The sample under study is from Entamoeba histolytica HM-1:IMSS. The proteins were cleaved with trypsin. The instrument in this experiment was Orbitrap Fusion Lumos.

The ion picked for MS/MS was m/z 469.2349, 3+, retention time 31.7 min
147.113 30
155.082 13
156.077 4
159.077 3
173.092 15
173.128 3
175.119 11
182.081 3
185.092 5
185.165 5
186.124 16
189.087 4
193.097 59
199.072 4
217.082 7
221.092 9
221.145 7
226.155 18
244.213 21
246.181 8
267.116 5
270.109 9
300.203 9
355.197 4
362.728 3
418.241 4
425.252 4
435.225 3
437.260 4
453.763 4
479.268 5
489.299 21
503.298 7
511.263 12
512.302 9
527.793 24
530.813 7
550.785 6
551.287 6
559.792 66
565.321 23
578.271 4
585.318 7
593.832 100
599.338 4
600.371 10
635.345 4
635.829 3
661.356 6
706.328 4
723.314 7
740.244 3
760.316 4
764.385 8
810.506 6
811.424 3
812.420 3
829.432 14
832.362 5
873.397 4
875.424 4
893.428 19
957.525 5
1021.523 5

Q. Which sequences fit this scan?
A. ATDPKEEEM[+15.9949]IVK (0.99)

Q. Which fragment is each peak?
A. y1 (147.113); b2-H2O (155.082); b2 (173.092); y2 (246.181); b3-H2O (270.109); int PKE (355.197); y8-CH4SO++ (479.268); y8++ (511.263); y9-CH4SO++ (527.793); y9-H2O++ (550.785); y9-H2O++ M+1 (551.287); y9++ (559.792); y5 (635.345); int PKEEEM[+15.9949] (760.316); y6 (764.385); y7-CH4SO (829.432); y7-H2O (875.424); y7 (893.428); y8-CH4SO (957.525); y8 (1021.523)

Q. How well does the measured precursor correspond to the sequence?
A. That is an error of +1.6 ppm, since the calculated m/z is 469.2342.

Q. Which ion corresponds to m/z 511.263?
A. Assignment for m/z 511.263: y8++, i.e. the last 8 residues (KEEEMIVK), charge 2+.

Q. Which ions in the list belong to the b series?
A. b2.

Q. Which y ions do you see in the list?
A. y1, y2, y5, y6, y7, y8 and y9.